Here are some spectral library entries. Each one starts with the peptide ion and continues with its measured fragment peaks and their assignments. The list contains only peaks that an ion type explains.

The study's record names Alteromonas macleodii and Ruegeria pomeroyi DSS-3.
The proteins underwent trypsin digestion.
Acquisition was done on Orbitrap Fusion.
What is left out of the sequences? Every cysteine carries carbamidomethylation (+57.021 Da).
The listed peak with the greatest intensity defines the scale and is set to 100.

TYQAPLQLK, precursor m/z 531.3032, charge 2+
	237.12 [100] "a2"
	260.20 [6] "y2"
	265.12 [11] "b2"
	299.70 [7] "y5 2+"
	339.20 [29] "int(PLQ)"
	370.24 [5] "y3-H2O"
	371.23 [7] "y3-NH3"
	388.26 [8] "y3"
	410.24 [7] "int(QAPL)"
	452.29 [7] "int(PLQL)"
	501.34 [4] "y4"
	598.39 [36] "y5"
	669.43 [20] "y6"
	780.46 [19] "y7-NH3"
	797.49 [8] "y7"
Confidence in the match: almost certain

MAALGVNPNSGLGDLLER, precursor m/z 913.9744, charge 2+
	157.10 [2] "int(GV)"
	157.13 [2] "int(AL-CO)"
	171.11 [1] "int(LG)"
	175.09 [6] "a2"
	175.12 [9] "y1"
	185.13 [3] "int(AL)"
	203.08 [20] "b2"
	212.10 [3] "int(NP)"
	214.12 [2] "int(VN)"
	242.15 [5] "int(ALG)"
	246.13 [2] "a3"
	256.17 [3] "int(AAL)"
	270.18 [2] "int(LGV)"
	271.14 [4] "int(GVN)"
	274.12 [47] "b3"
	299.13 [2] "int(PNS)"
	304.16 [5] "y2"
	313.19 [6] "int(AALG)"
	341.22 [3] "int(ALGV)"
	359.21 [6] "a4"
	384.22 [4] "int(LGVN)"
	387.21 [4] "b4"
	416.23 [5] "a5"
	417.24 [5] "y3"
	444.23 [10] "b5"
	515.30 [6] "a6"
	525.28 [1] "b6-H2O"
	530.33 [21] "y4"
	543.30 [6] "b6"
	577.30 [2] "y11-NH3 2+"
	585.81 [8] "y11 2+"
	634.32 [1] "y12-NH3 2+"
	639.33 [1] "b7-H2O"
	640.31 [3] "b7-NH3"
	642.83 [3] "y12 2+"
	645.36 [3] "y5"
	657.34 [3] "b7"
	702.38 [13] "y6"
	777.42 [1] "y15 2+"
	815.46 [3] "y7"
	872.48 [12] "y8"
	959.51 [10] "y9"
	1056.53 [3] "y10-NH3"
	1073.56 [8] "y10"
	1152.60 [3] "y11-H2O"
	1153.59 [6] "y11-NH3"
	1170.61 [100] "y11"
	1266.64 [4] "y12-H2O"
	1267.63 [8] "y12-NH3"
	1284.65 [61] "y12"
	1383.72 [12] "y13"
	1423.72 [3] "y14-NH3"
	1440.74 [35] "y14"
	1553.83 [4] "y15"
	1624.87 [2] "y16"
Confidence in the match: almost certain

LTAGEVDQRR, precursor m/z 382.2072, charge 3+
	158.09 [16] "y1-NH3"
	175.12 [64] "y1"
	187.14 [42] "a2"
	197.13 [14] "b2-H2O"
	215.14 [19] "b2"
	221.63 [5] "y3-NH3 2+"
	230.11 [5] "int(TAG)"
	230.14 [61] "y3 2+"
	258.11 [12] "int(AGE)"
	337.19 [14] "y5 2+"
	359.15 [9] "int(TAGE)"
	430.22 [32] "y7 2+"
	442.25 [12] "y3-NH3"
	459.28 [12] "y3"
	465.74 [100] "y8 2+"
	507.26 [6] "y9-H2O 2+"
	516.26 [77] "y9 2+"
	557.28 [18] "y4-NH3"
	656.35 [15] "y5-NH3"
	842.41 [15] "y7-NH3"
Confidence in the match: almost certain